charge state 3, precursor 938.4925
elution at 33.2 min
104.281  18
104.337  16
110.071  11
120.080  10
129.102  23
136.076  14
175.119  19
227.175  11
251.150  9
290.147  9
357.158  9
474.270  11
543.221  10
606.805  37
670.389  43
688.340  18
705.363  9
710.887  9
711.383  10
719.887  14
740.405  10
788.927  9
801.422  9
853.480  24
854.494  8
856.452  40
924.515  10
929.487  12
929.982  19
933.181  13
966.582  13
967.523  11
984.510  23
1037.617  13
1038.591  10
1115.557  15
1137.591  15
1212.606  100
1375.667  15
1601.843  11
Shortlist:
  HLKFDVILANGTEYPMQGEPVAIDR | 45%
  HIKFDVILANGTEYPMQGEPVAIDR | 45%
The I/L forms fit the peaks equally well.
Measured neutral mass: 2812.456 Da
Peak assignments, taking the likeliest candidate:
- 175.12: y(1)
- 290.15: y(2)
- 474.27: y(4)
- 670.39: y(6)
- 856.45: y(8)
- 984.51: y(9)
- 1115.56: y(10)
- 1212.61: y(11)
- 606.81: y(11)(2+)
- 1375.67: y(12)
- 688.34: y(12)(2+)
- 251.15: b(2)
- 740.41: b(6)
- 853.48: b(7)
- 966.58: b(8)
- 1037.62: b(9)
- 719.89: b(13)(2+)
- 1601.84: b(14)
- 801.42: b(14)(2+)
- 710.89: b(13)-18(2+)
- 711.38: b(13)-17(2+)
- 227.18: internal IL
- 357.16: internal PMQ
- 543.22: internal PMQGE
- 110.07: imm. H
- 120.08: imm. F
- 136.08: imm. Y

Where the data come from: organism=Akkermansia muciniphila ATCC BAA-835. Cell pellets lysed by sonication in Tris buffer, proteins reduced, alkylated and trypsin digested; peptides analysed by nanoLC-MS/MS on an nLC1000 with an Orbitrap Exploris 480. Protease for the digest: trypsin. MS2 spectra: HCD, acquired on Orbitrap Exploris 480.